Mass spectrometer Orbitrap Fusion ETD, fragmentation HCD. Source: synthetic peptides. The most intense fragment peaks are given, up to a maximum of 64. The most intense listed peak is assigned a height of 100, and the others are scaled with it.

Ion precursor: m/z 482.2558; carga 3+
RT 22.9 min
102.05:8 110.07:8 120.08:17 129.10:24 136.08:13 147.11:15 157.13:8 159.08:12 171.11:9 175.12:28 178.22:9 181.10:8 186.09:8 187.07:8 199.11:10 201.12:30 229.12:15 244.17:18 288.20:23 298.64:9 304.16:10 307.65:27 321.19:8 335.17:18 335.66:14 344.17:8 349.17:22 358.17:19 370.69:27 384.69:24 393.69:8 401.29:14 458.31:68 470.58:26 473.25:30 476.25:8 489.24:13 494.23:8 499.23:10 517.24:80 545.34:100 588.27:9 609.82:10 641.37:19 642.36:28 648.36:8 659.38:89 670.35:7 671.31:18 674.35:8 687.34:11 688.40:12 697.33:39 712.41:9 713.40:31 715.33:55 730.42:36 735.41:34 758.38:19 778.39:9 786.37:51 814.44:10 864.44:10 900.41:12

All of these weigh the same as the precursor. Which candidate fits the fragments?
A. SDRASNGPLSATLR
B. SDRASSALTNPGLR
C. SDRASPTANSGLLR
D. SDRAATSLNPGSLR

Option C. Count the b and y ions that match: 3 for A, 3 for B, 15 for C and 2 for D.

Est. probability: 0.99
Fragment assignments: 159.08 = int AS | 171.11 = int GL | 175.12 = y1 | 181.10 = int PT-H2O | 186.09 = int AN | 199.11 = int PT | 288.20 = y2 | 298.64 = b6-H2O++ | 307.65 = b6++ | 321.19 = y6-H2O++ | 349.17 = b7-H2O++ | 358.17 = b7++ | 384.69 = b8-H2O++ | 393.69 = b8++ | 401.29 = y3 | 458.31 = y4 | 476.25 = precursor-H2O+++ | 489.24 = a5 | 494.23 = b10++ | 499.23 = b5-H2O | 517.24 = b5 | 545.34 = y5 | 641.37 = y6-H2O | 642.36 = y6-NH3 | 659.38 = y6 | 687.34 = a7 | 697.33 = b7-H2O | 712.41 = y7-H2O | 713.40 = y7-NH3 | 715.33 = b7 | 730.42 = y7 | 758.38 = a8 | 786.37 = b8 | 814.44 = y8-NH3 | 900.41 = b9